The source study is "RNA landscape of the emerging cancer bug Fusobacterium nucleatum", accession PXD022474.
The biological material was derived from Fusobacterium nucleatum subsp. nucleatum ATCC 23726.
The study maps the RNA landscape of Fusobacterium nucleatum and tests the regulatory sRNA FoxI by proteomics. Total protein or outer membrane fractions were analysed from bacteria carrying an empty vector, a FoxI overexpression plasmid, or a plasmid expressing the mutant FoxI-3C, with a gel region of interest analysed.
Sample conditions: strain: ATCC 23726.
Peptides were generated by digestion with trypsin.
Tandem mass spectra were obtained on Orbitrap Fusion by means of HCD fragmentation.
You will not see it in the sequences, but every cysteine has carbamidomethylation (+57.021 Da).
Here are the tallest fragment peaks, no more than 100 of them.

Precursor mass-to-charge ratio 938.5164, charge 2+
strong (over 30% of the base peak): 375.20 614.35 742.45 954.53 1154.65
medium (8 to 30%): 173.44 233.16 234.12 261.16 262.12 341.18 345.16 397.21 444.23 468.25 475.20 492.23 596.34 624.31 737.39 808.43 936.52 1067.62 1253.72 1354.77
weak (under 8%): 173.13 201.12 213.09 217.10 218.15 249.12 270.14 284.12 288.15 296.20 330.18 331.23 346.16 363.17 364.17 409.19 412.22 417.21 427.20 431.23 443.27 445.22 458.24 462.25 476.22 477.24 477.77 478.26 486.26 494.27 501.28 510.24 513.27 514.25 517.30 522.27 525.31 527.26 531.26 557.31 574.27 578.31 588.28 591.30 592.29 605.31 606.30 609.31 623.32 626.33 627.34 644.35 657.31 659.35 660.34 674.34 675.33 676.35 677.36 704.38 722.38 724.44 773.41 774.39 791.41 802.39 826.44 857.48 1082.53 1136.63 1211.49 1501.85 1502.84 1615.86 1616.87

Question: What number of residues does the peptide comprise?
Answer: Number of residues: 17.

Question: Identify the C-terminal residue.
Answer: Lysine [K].

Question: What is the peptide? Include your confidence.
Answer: IFNFTVSIPDKPGELAK
Probability: 0.99

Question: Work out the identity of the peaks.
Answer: 201.12 y2-NH3, 213.09 internal PD, 218.15 y2, 233.16 a2, 249.12 internal FT, 261.16 b2, 262.12 internal FN, 270.14 internal TVS-H2O, 284.12 internal PGE, 288.15 internal TVS, 331.23 y3, 341.18 internal PDK, 345.16 internal NFT-H2O, 363.17 internal NFT, 375.20 b3, 397.21 internal PGEL, 409.19 internal FNF, 468.25 internal PGELA, 477.77 y9++, 517.30 y5, 522.27 b4, 525.31 y10-H2O++, 596.34 y6-H2O, 605.31 b5-H2O, 606.30 b5-NH3, 614.35 y6, 623.32 b5, 624.31 internal PDKPGE, 704.38 b6-H2O, 722.38 b6, 724.44 y7-H2O, 742.45 y7, 773.41 b14++, 791.41 b7-H2O, 808.43 y15++, 857.48 y8, 936.52 y9-H2O, 954.53 y9, 1067.62 y10, 1136.63 y11-H2O, 1154.65 y11, 1253.72 y12, 1354.77 y13, 1501.85 y14, 1615.86 y15, 1616.87 y15 isotope

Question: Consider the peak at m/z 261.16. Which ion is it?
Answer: Ion: b2. m/z: 261.16. Corresponds to the first 2 residues (IF), charge 1+.

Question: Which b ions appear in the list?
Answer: b2, b3, b4, b5, b6 and b14.

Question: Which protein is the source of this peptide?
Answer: threonine ammonia-lyase (ilvA, D5RDB3), residues 323 to 339.